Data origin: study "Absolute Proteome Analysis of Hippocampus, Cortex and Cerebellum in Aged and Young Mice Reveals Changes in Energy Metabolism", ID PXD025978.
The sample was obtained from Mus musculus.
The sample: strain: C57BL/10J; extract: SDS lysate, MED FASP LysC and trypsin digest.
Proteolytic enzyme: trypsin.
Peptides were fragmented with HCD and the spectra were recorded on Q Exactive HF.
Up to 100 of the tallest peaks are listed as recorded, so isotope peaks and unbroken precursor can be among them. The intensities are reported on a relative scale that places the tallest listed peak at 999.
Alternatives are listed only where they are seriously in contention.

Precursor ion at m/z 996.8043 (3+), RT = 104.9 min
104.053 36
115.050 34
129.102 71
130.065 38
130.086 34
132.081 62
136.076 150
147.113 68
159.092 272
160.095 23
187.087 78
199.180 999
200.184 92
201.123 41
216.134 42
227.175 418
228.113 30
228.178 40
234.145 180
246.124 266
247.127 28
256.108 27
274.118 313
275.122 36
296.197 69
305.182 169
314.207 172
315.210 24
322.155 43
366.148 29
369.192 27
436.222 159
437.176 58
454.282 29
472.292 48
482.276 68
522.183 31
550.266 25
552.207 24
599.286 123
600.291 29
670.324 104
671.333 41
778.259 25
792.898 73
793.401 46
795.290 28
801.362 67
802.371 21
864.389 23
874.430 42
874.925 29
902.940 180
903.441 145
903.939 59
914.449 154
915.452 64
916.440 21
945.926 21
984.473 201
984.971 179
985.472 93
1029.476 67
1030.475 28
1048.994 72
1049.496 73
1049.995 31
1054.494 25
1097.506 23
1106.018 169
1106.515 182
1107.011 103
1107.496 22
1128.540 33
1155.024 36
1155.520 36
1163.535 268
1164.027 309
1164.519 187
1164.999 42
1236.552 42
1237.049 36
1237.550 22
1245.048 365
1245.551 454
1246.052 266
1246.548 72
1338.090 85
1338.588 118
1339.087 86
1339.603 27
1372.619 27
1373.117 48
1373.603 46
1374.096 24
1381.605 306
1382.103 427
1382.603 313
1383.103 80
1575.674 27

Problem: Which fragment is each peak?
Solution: 199.180 [a2], 1382.103 [y23++ iso1], 227.175 [b2], 274.118 [SW internal], 1382.603 [y23++ iso2], 1164.027 [y20++ iso1], 1381.605 [y23++], 159.092 [immonium W], 1163.535 [y20++], 246.124 [SW-CO internal], 984.473 [y17++], 1164.519 [y20++ iso2], 1106.515 [y19++ iso1], 902.940 [y16++], 234.145 [y2], 984.971 [y17++ iso1], 314.207 [b3], 1106.018 [y19++], 305.182 [y3], 436.222 [y4], 914.449 [y8], 136.076 [immonium Y], 903.441 [y16++ iso1], 599.286 [y5], 1338.588 [y22++ iso1], 670.324 [y6], 1107.011 [y19++ iso2], 985.472 [y17++ iso2], 200.184 [a2 iso1], 1339.087 [y22++ iso2], 1338.090 [y22++], 1383.103 [y23++ iso3], 1049.496 [y18++ iso1], 792.898 [y14++], 1048.994 [y18++], 129.102 [y1-H2O], 296.197 [b3-H2O], 147.113 [y1], 482.276 [b4-H2O], 801.362 [y7], 1029.476 [y9], 915.452 [y8 iso1], 903.939 [y16++ iso2], 1373.117 [y23-H2O++ iso1], 793.401 [y14++ iso1], 1236.552 [y21-NH3++], 216.134 [y2-H2O], 874.430 [y15++], 671.333 [y6 iso1], 201.123 [IS internal], 228.178 [b2 iso1], 275.122 [SW internal iso1], 1237.049 [y21-NH3++ iso1], 104.053 [immonium M], 1155.024 [y20-NH3++], 1155.520 [y20-NH3++ iso1], 130.086 [y1-NH3], 1128.540 [y10], 1049.995 [y18++ iso2], 522.183 [YDNE internal], 366.148 [MAY internal], 600.291 [y5 iso1], 874.925 [y15++ iso1], 247.127 [SW-CO internal iso1], 1030.475 [y9 iso1], 1372.619 [y23-H2O++], 256.108 [SW-H2O internal], 550.266 [ISWY internal], 552.207 [SWYD internal], 315.210 [b3 iso1], 160.095 [immonium W iso1], 1097.506 [y19-NH3++], 1237.550 [y21-NH3++ iso2], 802.371 [y7 iso1]

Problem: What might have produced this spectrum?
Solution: LISWYDNEYGYSNRVVDLMAYMASK
Conf.: almost certain, 99%

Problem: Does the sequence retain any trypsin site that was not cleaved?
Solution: n = 1; after R14.

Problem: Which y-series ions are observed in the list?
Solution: y1, y2, y3, y4, y5, y6, y7, y8, y9, y10, y14, y15, y16, y17, y18, y19, y20, y22 and y23.

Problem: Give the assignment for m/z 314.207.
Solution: Ion: b3. m/z: 314.207. Corresponds to the first 3 residues (LIS), charge 1+.